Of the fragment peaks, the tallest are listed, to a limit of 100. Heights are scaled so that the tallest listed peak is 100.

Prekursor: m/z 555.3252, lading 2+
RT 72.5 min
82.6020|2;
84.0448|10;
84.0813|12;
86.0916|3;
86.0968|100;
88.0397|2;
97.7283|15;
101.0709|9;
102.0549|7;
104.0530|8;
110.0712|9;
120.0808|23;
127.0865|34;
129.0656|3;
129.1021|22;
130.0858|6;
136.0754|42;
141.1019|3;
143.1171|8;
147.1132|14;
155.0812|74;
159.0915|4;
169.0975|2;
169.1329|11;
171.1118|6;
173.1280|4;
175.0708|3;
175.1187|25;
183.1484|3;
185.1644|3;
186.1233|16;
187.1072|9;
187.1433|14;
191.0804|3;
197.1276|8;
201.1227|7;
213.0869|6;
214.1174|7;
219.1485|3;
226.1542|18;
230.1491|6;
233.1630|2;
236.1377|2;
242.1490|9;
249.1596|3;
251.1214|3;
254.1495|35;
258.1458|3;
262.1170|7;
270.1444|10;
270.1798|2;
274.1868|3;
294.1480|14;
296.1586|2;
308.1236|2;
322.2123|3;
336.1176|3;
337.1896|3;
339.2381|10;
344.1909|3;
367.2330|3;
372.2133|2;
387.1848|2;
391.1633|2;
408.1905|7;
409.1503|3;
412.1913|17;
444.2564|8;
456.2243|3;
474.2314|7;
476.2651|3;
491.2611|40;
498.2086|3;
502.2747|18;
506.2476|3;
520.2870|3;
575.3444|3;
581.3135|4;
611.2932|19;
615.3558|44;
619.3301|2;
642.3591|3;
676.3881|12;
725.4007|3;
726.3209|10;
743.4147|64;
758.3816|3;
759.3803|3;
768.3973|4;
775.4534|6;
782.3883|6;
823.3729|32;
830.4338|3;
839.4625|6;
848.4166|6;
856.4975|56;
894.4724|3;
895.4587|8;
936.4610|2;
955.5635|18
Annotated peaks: 175.1187 (y1 +R), 274.1868 (y2 +V), 502.2747 (y4 +NN), 615.3558 (y5 +L), 743.4147 (y6 +Q), 372.2133 (y6 2+), 856.4975 (y7 +L), 955.5635 (y8 +V), 155.0812 (b2 +GP), 254.1495 (b3 +V), 367.2330 (b4 +L), 236.1377 (b3-H2O), 127.0865 (a2), 226.1542 (a3), 339.2381 (a4), 169.1329 (int PV-CO), 186.1233 (int NV-CO), 197.1276 (int PV), 214.1174 (int NV), 242.1490 (int LQ), 84.0448 (imm. Q-NH3), 86.0968 (imm. L/I), 101.0709 (imm. Q)
Interpretation: GPVLQLNNVR
Match confidence: confident
Not ruled out: none
Modified residues: none
Formula: C48H84N16O14
Monoisotopic mass: 1108.6353 Da
Share of listed intensity explained: 51%
Bonds covered: 7 of 9

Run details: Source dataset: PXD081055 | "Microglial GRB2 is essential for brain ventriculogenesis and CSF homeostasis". The sample was obtained from Mus musculus. The sample: material: whole brain; genotype: microglia-specific Grb2 knockout (Cx3cr1-Cre Grb2 fl/fl); health: hydrocephalus. The proteins were cleaved with trypsin. Setup: Q Exactive Plus, HCD.